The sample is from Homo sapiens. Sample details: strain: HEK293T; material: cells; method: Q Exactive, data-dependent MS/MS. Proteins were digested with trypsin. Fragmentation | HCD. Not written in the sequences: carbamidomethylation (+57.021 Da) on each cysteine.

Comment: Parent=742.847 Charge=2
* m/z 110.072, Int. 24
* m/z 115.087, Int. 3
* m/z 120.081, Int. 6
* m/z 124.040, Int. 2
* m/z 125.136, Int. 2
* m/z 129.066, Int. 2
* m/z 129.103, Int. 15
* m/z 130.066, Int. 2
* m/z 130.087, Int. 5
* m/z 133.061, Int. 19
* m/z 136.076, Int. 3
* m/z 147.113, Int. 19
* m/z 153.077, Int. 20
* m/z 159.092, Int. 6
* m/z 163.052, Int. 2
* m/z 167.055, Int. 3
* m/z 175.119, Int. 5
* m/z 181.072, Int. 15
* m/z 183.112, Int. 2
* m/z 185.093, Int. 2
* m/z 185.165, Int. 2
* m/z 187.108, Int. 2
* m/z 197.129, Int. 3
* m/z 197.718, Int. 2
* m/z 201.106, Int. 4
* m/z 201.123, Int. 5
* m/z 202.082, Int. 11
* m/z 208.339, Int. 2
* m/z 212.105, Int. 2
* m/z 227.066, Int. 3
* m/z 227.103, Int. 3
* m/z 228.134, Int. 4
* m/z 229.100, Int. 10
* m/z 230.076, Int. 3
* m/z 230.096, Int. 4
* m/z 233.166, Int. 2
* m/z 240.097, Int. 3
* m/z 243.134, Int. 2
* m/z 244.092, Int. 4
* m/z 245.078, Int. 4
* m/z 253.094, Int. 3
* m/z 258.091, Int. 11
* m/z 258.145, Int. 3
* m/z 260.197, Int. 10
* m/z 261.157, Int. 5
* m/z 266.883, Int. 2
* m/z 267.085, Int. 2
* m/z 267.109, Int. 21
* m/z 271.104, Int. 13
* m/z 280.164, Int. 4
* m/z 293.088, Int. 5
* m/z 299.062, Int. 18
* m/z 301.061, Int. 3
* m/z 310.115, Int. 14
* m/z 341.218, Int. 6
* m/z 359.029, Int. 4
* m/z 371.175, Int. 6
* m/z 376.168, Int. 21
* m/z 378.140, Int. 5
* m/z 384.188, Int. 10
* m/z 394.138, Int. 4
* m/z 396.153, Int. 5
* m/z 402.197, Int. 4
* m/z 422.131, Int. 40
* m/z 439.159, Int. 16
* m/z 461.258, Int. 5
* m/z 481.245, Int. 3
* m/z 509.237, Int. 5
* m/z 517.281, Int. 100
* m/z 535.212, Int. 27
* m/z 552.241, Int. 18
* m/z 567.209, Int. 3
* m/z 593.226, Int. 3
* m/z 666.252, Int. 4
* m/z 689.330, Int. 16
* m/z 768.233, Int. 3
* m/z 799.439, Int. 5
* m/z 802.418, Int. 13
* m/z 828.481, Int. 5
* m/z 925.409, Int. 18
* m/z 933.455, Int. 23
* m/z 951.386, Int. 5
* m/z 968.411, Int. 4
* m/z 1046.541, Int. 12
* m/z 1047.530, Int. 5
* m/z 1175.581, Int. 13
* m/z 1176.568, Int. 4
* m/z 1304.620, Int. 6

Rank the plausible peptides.
  [Carbamyl]-HEELMLGDPCLK (near certain)

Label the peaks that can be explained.
110.072 Imm-H, 129.103 y1-H2O, 130.087 y1-NH3, 147.113 y1, 153.077 a1, 181.072 b1, 230.096 int. PC-CO, 243.134 int. EL, 258.091 int. PC, 260.197 y2, 310.115 b2, 371.175 int. PCL, 439.159 b3, 517.281 y4, 552.241 b4, 689.330 y6, 802.418 y7, 933.455 y8, 968.411 b8, 1046.541 y9, 1175.581 y10, 1304.620 y11

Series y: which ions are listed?
y1, y2, y4, y6, y7, y8, y9, y10 and y11.

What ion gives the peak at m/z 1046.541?
It is y9 at m/z 1046.541: the last 9 residues (LMLGDPCLK), charge 1+.